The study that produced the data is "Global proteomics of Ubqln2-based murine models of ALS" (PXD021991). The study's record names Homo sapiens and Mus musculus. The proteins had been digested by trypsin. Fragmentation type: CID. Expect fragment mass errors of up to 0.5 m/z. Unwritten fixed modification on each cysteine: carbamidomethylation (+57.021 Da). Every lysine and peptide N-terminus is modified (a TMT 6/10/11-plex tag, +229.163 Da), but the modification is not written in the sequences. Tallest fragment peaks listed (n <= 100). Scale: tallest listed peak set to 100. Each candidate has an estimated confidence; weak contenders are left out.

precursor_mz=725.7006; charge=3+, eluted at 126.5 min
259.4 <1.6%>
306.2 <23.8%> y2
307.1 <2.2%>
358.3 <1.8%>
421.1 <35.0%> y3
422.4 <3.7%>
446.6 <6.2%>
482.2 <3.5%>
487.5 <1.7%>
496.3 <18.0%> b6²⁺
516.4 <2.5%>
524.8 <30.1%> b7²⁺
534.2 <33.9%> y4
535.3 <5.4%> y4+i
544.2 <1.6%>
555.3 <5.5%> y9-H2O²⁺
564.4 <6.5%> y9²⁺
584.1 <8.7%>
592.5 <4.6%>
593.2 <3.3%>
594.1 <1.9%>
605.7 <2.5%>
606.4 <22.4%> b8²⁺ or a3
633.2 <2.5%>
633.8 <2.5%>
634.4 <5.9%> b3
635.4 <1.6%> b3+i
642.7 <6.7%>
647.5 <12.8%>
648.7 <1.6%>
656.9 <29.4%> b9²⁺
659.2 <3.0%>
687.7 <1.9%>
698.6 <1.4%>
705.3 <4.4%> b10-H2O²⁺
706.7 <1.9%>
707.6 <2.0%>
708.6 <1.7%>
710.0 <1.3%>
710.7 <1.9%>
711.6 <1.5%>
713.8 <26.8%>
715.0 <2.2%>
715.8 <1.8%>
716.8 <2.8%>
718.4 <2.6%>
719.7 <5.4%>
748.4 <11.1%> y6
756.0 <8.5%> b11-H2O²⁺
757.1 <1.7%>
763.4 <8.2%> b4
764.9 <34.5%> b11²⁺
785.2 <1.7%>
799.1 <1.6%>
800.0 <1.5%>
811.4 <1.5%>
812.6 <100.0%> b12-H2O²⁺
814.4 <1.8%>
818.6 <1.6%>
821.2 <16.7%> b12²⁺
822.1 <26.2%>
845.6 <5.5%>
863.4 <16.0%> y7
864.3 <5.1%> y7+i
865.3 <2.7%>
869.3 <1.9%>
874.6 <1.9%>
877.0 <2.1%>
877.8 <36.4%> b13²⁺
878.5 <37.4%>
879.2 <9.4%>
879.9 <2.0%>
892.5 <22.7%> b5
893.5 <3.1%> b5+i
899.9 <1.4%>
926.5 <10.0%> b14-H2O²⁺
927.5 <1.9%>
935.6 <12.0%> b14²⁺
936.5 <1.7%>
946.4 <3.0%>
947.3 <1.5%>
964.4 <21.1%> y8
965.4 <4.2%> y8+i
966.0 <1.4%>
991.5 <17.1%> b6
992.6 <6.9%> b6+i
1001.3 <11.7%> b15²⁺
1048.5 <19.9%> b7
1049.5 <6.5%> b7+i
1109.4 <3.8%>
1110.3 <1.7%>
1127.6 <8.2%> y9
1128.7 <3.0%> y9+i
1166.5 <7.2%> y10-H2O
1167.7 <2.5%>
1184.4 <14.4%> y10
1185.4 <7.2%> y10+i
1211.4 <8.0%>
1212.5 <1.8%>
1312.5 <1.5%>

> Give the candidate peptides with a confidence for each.
QYLEEVGYTDTILDMR (high, 99%)

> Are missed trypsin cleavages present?
None were missed.

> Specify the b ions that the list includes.
b3, b4, b5, b6, b7, b9, b11, b12, b13, b14 and b15.

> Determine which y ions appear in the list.
y2, y3, y4, y6, y7, y8, y9 and y10.

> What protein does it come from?
Striatin-4 (STRN4, Q9NRL3, Homo sapiens), residues 180 to 195; number of other genes with the same peptide: 1.